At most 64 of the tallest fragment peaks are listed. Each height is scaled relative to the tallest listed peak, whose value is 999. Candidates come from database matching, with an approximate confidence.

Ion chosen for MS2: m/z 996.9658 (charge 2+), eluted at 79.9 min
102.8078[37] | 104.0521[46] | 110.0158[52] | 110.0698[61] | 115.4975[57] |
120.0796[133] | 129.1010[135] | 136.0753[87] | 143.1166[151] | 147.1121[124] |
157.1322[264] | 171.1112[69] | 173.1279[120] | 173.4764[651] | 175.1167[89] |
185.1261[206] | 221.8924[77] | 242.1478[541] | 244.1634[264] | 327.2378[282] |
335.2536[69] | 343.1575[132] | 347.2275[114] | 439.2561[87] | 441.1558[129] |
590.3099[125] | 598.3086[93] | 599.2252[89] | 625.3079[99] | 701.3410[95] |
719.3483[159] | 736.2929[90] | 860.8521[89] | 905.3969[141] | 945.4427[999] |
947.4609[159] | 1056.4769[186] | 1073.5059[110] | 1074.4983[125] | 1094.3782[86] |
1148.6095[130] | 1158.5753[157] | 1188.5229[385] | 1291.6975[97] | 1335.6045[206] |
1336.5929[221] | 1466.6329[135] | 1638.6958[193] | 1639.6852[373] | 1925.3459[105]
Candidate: AIGIGDMFDQPEENESLK [almost certain]
PTMs: none
Monoisotopic mass: 1991.9146 Da
Bonds covered: 12 of 17
Precursor neutral mass: 1991.917 Da
Termini: one end was not made by the enzyme
Assignments: 945.4427 = y8+; 242.1478 = b3+; 1188.5229 = y10+; 1639.6852 = y14+ M+1; 157.1322 = a2+; 1335.6045 = y11+; 185.1261 = b2+; 1638.6958 = y14+; 1056.4769 = y9-NH3+; 719.3483 = y6+; 143.1166 = int. IG-CO; 129.1010 = y1-H2O+; 1466.6329 = y12+; 120.0796 = F immonium; 343.1575 = int. GIGD; 590.3099 = y5+; 147.1121 = y1+; 347.2275 = y3+; 1073.5059 = y9+; 701.3410 = y6-H2O+; 599.2252 = int. PEENE; 171.1112 = int. IG; 104.0521 = M immonium

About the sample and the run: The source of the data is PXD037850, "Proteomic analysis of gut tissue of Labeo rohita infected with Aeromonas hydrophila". The sample comes from Labeo rohita. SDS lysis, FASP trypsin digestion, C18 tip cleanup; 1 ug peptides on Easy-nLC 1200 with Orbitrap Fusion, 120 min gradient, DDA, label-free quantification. Sample conditions: material: intestine tissue; treatment: vehicle (PBS injection); time: 48 hours post infection. The proteins were cleaved with trypsin. How were the spectra acquired? On Orbitrap Fusion, using HCD.